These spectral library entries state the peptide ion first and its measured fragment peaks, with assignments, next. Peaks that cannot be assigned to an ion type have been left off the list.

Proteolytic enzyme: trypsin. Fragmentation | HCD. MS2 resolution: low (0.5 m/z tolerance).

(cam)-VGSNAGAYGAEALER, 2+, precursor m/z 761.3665
129.10,100 [a1+]
136.11,4 [imm(Y)]
175.12,18 [y1+]
186.12,10 [a2+]
214.15,30 [b2+]
273.14,6 [a3+]
283.21,6 [b3-H2O+]
301.20,7 [b3+]
304.16,4 [y2+]
397.26,11 [b4-H2O+]
415.25,6 [b4+]
417.32,4 [y3+]
486.31,7 [b5+]
488.35,11 [y4+]
489.31,4 [y4+ M+1]
543.29,5 [b6+]
617.33,6 [y5+]
688.48,5 [y6+]
745.49,27 [y7+]
908.56,29 [y8+]
979.58,8 [y9+]
1036.67,30 [y10+]
1107.64,14 [y11+]
1204.74,3 [y12-NH3+]
1221.72,7 [y12+]
1308.79,7 [y13+]
1348.77,6 [y14-NH3+]
1349.85,5 [y14-NH3+ M+1]
1365.74,10 [y14+]
P(correct): 0.85